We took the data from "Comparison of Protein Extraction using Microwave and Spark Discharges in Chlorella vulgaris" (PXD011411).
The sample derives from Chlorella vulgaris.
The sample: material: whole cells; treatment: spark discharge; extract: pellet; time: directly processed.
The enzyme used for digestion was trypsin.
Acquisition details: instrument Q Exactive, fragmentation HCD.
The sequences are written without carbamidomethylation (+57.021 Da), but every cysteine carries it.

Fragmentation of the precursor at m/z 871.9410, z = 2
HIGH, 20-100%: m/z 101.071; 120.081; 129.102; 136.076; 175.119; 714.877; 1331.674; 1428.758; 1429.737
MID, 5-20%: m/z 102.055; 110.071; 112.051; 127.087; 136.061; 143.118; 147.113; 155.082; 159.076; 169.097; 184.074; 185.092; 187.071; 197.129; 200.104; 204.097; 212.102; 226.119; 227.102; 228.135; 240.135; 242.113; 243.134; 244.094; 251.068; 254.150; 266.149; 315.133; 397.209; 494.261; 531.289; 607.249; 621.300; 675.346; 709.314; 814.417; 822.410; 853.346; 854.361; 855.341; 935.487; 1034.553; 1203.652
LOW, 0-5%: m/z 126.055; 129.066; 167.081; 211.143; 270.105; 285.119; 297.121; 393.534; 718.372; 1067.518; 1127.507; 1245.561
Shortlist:
#1 DAQPPAEVLFGTSPGTR: 0.99
Chemical formula: C76H119N21O26
Monoisotopic mass: 1741.8635 Da
Mass error: +2.3 ppm
Explained intensity: 59%
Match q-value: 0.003
Source protein: Core Histone H2A/H2B/H3 domain-containing protein (D9Q98_002087, A0A9D4TVJ7)
Precursor neutral mass: 1741.867 Da
Assignments:
101.071 → imm Q
102.055 → imm E
120.081 → imm F
127.087 → internal-PG-CO
155.082 → internal-PG
159.076 → a2+
167.081 → internal-SP-H2O
169.097 → internal-PA
175.119 → y1+
185.092 → internal-SP
187.071 → b2+
200.104 → internal-AQ
226.119 → internal-QP
242.113 → internal-SPG
266.149 → internal-PPA
297.121 → b3-H2O+
315.133 → b3+
397.209 → internal-PAEV
494.261 → internal-PPAEV
675.346 → y7+
709.314 → b7+
714.877 → y14++
814.417 → y16++
822.410 → y8+
935.487 → y9+
1034.553 → y10+
1331.674 → y13+
1428.758 → y14+